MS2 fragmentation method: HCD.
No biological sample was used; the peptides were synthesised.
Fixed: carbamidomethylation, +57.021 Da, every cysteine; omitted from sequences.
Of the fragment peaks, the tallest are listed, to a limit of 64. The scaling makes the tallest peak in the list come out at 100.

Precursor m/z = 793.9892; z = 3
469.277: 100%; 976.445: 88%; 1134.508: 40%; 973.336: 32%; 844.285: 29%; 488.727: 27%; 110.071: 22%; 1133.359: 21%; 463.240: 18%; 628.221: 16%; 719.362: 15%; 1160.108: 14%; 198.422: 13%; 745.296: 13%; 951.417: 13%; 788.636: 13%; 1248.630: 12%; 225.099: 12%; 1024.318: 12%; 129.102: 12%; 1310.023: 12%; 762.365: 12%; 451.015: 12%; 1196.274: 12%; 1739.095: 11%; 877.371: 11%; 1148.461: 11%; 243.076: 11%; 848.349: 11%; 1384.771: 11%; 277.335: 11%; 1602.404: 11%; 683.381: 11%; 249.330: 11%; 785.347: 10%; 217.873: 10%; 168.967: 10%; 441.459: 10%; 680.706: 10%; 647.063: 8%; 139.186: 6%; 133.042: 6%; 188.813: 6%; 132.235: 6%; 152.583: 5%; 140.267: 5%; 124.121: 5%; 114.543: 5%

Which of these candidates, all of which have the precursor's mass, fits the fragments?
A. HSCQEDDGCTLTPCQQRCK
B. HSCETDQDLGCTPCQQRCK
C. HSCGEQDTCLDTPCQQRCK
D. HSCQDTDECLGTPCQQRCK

Best fit: D
Tally of matched b and y ions: 5 for A, 6 for B, 5 for C and 10 for D.

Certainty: 99%
Labelled peaks: 110.071 imm(H), 129.102 y1-H2O, 133.042 imm(C(cam)), 225.099 b2, 463.240 y3, 488.727 y7++, 628.221 b5, 719.362 y5, 844.285 b7, 973.336 b8, 976.445 y7, 1133.359 b9, 1134.508 y9